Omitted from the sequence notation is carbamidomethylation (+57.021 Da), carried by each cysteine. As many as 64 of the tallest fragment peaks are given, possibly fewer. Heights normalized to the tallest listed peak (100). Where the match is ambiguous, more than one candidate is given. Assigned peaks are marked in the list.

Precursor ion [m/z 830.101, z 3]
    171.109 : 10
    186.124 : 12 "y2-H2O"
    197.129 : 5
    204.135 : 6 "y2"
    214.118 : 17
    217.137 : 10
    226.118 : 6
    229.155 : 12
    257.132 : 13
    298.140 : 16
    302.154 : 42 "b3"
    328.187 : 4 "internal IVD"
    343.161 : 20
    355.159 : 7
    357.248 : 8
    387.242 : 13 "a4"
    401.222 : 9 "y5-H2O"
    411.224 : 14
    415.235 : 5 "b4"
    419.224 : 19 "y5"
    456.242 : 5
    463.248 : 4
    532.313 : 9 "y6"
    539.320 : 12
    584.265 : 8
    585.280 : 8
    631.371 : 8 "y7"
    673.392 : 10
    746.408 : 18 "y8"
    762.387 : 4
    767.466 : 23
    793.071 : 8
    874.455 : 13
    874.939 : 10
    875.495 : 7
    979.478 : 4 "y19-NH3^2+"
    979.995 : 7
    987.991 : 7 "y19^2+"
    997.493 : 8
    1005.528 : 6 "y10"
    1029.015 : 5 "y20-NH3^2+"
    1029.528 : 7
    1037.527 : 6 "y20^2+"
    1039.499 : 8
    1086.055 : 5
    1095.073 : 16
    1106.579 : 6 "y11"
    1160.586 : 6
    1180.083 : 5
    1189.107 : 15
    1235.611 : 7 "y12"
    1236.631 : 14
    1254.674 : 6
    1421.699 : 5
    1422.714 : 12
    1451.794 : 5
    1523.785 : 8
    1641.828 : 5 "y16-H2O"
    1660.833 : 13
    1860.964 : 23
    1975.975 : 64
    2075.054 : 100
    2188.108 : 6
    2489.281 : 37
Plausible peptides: {"IGMIVDLSHTSVETMKDVLGGTGK": "high"}
Modified residues: none; Calculated monoisotopic mass: 2487.2713 Da; Bond coverage: 11 of 23; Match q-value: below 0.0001; From protein: Dipeptidase (SMACR_06589, A0A8S8ZTT7); Protein positions: 306-329; Species: Sordaria macrospora; Order not shown by the fragments: I1-M3, D6-V12, M15-K16, G20-T22, G23-K24

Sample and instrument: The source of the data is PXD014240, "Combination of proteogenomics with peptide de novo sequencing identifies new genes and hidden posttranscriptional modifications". The material is from Sordaria macrospora. Sample details: strain: R19027 (wild type); genotype: wild type; genome: PRJNA391581; material: mycelium; time: 7 days; medium: BMM liquid medium; method: trypsin digestion, pH 8. Cleaved with trypsin.